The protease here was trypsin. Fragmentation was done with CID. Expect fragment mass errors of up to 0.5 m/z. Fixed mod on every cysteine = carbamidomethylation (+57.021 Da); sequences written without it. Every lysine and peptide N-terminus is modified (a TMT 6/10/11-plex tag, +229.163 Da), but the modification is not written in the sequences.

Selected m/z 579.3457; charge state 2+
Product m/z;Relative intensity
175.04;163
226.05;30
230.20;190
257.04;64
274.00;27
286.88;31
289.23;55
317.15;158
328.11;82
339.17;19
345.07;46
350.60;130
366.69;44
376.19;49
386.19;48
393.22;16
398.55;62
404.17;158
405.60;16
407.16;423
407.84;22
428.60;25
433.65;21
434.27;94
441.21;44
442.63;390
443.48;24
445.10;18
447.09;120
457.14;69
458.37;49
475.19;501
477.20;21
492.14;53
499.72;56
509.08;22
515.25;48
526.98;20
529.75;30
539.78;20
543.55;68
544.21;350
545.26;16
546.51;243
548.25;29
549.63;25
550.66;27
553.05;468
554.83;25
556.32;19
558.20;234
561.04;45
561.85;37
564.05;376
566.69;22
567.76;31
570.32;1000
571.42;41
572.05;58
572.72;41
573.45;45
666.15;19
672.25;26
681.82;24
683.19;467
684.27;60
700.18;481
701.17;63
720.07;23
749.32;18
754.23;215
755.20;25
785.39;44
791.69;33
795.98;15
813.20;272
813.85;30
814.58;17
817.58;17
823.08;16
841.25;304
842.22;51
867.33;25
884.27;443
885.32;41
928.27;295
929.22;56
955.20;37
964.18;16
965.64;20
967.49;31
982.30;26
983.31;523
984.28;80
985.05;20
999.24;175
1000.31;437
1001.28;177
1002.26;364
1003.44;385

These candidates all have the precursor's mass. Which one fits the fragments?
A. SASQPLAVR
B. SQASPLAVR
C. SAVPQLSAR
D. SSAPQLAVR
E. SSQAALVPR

Best fit: D

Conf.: 99%
Labelled peaks:
mz,ion
175.04,y1
257.04,y2-17
274.00,y2
317.15,b1
345.07,y3
404.17,b2
447.09,a3
457.14,b3-18
475.19,b3
570.32,parent-18(2+)
572.05,b4
683.19,y6
684.27,y6 M+1
700.18,b5
701.17,b5 M+1
754.23,y7
755.20,y7 M+1
813.20,b6
841.25,y8
842.22,y8 M+1
867.33,b7-17
884.27,b7
885.32,b7 M+1
983.31,b8
984.28,b8 M+1